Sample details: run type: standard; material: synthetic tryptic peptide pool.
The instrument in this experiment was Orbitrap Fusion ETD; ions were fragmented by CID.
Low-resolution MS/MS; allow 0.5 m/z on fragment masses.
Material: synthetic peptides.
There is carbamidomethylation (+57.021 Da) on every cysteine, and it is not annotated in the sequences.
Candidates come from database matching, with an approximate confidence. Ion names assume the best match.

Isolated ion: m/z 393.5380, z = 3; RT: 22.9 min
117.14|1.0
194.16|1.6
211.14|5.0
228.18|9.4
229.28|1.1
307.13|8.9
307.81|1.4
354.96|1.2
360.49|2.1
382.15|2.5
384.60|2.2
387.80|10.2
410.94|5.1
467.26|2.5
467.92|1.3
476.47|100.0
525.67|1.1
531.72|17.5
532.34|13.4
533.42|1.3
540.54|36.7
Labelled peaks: 410.94 [y_6++]; 476.47 [y_7++ +M]; 540.54 [y_8++ +Q]; 228.18 [b_2+ +VQ]; 467.26 [y_7-H2O++]; 211.14 [b_2-NH3+]; 531.72 [y_8-NH3++ or y_8-H2O++]; 387.80 [precursor-H2O+++]
Best match: VQMTWTREK
Estimated probability: 0.99
Chemical formula: C51H83N15O15S | Error: +0.7 ppm | Bonds covered: 3 of 8 | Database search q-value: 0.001 | Measured neutral mass: 1177.592 Da